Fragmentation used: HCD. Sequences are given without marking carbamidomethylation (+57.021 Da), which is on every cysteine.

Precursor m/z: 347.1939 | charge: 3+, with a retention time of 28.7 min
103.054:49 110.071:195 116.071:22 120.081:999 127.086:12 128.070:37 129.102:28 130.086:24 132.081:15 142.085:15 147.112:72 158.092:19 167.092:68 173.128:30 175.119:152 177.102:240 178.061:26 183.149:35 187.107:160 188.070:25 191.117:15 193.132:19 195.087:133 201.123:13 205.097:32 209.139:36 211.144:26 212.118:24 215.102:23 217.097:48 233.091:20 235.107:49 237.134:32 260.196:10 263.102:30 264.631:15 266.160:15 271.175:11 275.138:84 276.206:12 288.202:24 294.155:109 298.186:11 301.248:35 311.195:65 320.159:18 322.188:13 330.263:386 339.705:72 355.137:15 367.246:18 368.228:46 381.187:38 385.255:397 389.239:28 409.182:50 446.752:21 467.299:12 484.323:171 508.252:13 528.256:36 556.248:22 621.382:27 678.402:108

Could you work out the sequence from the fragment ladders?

The precursor appears at m/z 347.1939 with charge 3+; its neutral mass is 1038.560 Da.

y ions, from the C-terminus, starting at water plus a proton (19.018):
y1 175.119: +156.101 = R
y2 288.202: +113.083 = L/I
y3 385.255: +97.053 = P
y4 484.323: +99.068 = V
y5 621.382: +137.059 = H
y6 678.402: +57.020 = G
Last y -> MH+ (whole peptide): 361.17 = a gap, not read here

b ions read from the N-terminal end; the starting point is a proton (1.007):
b2 263.102: +262.095 = a gap that could be D + F, or M + M
b? 556.248: +293.146 = a gap that could be H + R

Joining the ladders at b 263.102 and y 678.402: 99.07 = V

Result: <262.095>VGHVPLR, incomplete where a mass is shown. Mass does not tell L from I, so L stands for either.

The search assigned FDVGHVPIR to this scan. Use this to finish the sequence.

262.095 = FD (calculated 262.095)
Whole peptide: calculated 1038.561 Da, measured 1038.560.

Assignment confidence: secure, 99%
Ions assigned: y1 = 175.12; y2 = 288.20; y3 = 385.26; y3^2 = 193.13; y4 = 484.32; y5 = 621.38; y5^2 = 311.20; y6 = 678.40; y6^2 = 339.71; y7^2 = 389.24; y8^2 = 446.75; b2 = 263.10; b5 = 556.25; y1-NH3 = 158.09; y2-NH3 = 271.18; y3-H2O = 367.25; y3-NH3 = 368.23; y4-NH3 = 467.30; a2 = 235.11; a5 = 528.26; int. GH-CO = 167.09; int. PI-CO = 183.15; int. DV-CO = 187.11; int. GH = 195.09; int. HV-CO = 209.14; int. PI = 211.14; int. DV = 215.10; int. HV = 237.13; int. VGH = 294.16; int. DVGH = 409.18; H immonium = 110.07; F immonium = 120.08